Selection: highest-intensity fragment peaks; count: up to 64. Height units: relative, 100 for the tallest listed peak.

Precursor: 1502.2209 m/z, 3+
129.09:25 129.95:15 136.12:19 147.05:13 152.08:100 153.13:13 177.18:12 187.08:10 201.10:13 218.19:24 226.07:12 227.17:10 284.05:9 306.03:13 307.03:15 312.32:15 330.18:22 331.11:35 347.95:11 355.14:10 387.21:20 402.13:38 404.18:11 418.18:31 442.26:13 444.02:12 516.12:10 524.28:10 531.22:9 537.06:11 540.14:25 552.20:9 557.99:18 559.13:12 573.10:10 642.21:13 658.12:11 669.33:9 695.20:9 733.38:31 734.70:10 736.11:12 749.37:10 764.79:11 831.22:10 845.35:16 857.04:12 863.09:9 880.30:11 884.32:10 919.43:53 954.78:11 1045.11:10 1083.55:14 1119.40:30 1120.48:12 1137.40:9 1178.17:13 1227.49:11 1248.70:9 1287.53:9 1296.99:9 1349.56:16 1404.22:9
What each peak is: -
Best match: not identified
Measured neutral mass: 4503.641 Da

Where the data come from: The analysed material came from Mus musculus. Tandem mass spectra were obtained on Orbitrap Fusion Lumos. Fragments were measured at unit resolution, so match them within 0.5 m/z.